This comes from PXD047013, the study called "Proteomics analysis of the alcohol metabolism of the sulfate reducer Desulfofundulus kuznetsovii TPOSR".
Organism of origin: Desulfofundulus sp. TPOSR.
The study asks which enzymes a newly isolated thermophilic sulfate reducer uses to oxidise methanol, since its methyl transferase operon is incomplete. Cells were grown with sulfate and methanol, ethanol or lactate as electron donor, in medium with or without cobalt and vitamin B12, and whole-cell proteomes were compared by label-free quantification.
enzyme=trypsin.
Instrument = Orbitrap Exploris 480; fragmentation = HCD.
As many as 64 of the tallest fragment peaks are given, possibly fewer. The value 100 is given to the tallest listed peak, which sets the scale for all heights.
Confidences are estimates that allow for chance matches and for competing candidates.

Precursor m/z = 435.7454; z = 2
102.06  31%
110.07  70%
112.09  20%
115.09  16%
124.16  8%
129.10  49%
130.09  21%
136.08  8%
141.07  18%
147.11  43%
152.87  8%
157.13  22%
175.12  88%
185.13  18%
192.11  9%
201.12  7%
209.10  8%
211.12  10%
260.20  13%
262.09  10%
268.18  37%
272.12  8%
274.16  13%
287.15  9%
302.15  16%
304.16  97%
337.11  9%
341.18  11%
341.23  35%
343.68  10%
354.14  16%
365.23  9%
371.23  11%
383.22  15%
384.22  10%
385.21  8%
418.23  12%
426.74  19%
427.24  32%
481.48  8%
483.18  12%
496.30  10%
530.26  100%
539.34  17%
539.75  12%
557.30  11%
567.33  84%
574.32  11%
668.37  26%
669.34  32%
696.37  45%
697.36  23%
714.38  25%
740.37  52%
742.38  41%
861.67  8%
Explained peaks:
m/z 102.06: E immonium
m/z 112.09: R-NH3 immonium
m/z 157.13: a2
m/z 175.12: y1
m/z 185.13: b2
m/z 304.16: y2
m/z 341.23: b3
m/z 343.68: y5++
m/z 426.74: precursor-H2O++
m/z 427.24: precursor-NH3++
m/z 530.26: y4
m/z 539.34: a5
m/z 567.33: b5
m/z 668.37: a6
m/z 669.34: y5-NH3
m/z 696.37: b6
m/z 740.37: y6-NH3
Possible peptides:
  LARPEER (0.70)